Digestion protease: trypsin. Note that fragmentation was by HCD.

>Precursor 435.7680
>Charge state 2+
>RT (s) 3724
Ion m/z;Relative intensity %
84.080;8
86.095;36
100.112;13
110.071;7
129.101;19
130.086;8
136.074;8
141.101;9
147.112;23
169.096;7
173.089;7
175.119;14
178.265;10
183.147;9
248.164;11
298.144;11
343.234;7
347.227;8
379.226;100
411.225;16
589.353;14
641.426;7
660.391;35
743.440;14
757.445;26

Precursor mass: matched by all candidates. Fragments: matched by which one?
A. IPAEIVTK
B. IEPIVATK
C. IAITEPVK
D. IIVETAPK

Pick A, IPAEIVTK. Totals of matched b and y ions: 8 for A, 4 for B, 4 for C and 3 for D.

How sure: 99%
Labelled peaks:
y1 147.112
y2 248.164
y3 347.227
y5 589.353
y6 660.391
y7 757.445
y7++ 379.226
b4 411.225
y1-H2O 129.101
y1-NH3 130.086
a2 183.147
int PA-CO 141.101
int PA 169.096
K-NH3 immonium 84.080
L/I immonium 86.095